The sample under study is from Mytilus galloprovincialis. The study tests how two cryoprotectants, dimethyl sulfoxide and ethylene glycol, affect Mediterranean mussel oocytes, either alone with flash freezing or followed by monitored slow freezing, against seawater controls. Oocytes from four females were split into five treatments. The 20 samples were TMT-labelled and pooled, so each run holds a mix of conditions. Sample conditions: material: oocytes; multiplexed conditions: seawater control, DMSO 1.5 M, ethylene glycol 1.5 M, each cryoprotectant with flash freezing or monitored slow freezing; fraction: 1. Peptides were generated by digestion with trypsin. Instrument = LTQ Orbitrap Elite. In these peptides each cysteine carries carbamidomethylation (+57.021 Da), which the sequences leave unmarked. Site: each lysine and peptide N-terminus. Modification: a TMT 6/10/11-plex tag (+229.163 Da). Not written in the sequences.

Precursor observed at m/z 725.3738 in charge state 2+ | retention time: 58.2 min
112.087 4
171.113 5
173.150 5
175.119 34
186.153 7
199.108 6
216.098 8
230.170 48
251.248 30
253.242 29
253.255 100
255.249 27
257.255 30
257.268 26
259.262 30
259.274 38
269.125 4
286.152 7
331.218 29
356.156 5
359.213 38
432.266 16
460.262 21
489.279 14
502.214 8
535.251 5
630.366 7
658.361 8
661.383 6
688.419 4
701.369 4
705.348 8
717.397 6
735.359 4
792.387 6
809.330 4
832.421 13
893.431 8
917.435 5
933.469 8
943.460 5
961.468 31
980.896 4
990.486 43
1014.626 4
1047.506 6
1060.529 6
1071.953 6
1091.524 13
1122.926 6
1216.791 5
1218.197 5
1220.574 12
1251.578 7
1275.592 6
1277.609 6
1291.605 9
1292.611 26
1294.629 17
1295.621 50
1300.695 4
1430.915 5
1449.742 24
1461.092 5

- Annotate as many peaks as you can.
  112.087: imm. R-NH3; 175.119: y1; 230.170: whole tag; 286.152: y2-NH3; 331.218: a1; 359.213: b1; 432.266: a2; 460.262: b2; 489.279: y4; 502.214: int. PTSSE; 630.366: a4; 658.361: b4; 705.348: y6; 792.387: y7; 832.421: b6; 893.431: y8; 933.469: a7; 943.460: b7-H2O; 961.468: b7; 990.486: y9; 1060.529: b8; 1091.524: y10; 1449.742: prec

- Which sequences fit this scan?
  ETPTSSEVSQR
Chance of being right: 99%

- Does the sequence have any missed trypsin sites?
  No, none.